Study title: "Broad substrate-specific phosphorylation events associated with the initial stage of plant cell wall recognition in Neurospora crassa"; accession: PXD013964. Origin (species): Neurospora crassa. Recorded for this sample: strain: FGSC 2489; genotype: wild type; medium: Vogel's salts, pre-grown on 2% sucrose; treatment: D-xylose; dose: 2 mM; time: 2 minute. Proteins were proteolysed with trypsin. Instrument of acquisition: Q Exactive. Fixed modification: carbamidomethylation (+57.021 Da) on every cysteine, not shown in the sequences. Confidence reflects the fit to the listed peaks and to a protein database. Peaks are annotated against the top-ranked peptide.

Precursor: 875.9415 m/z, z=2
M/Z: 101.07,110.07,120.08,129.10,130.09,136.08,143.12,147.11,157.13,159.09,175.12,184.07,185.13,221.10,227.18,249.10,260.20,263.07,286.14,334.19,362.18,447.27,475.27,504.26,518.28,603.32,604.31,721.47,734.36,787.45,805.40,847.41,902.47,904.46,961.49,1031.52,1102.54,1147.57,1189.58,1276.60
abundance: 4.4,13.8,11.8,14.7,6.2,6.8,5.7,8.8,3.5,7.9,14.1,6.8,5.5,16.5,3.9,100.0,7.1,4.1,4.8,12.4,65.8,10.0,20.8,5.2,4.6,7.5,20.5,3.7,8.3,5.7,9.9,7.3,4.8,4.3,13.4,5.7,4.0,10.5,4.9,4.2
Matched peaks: Q immonium at 101.07, H immonium at 110.07, y1-H2O at 129.10, y1-NH3 at 130.09, y1 at 147.11, W immonium at 159.09, a2 at 221.10, internal IL at 227.18, b2 at 249.10, y2 at 260.20, a3 at 334.19, b3 at 362.18, a4 at 447.27, b4 at 475.27, y4 at 518.28, b5 at 604.31, y6 at 734.36, y7 at 805.40, b7 at 847.41, y8 at 904.46, y9 at 961.49, y10 at 1147.57, y11 at 1276.60
Assignment: (-17.03)-QHILEWGVASEEELK
Chance of being right: 90%
Bond coverage: 11 of 14
Measured neutral mass: 1749.868 Da
Order not shown by the fragments: Q1-H2, S10-E11